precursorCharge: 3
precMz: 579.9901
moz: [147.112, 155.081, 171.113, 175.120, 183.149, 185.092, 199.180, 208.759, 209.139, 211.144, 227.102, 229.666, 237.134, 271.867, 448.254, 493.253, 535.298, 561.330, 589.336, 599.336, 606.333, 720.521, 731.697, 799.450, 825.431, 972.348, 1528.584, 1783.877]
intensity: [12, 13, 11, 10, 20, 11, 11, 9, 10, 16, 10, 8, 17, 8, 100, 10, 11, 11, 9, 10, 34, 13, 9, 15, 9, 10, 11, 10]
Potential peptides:
- HVIGGAAVTEEIIPGFK (highly likely)
Modifications: none; Intensity explained: 57%; Bonds covered: 5 of 16; Organism: Homo sapiens
Interpreted peaks: y1 147.112 | y4 448.254 | b2 237.134 | b6 535.298 | b7 606.333 | a2 209.139 | int. PG 155.081 | int. IG 171.113 | int. IP-28 183.149 | int. IP 211.144

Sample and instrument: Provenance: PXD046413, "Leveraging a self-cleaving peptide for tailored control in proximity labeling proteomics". The specimen is from Homo sapiens. The sample: material: cells; extract: streptavidin pull-down of biotinylated proteins. The sample was digested using trypsin. Instrument used: Q Exactive HF. The software merged each recognised isotope cluster into one peak at charge 1.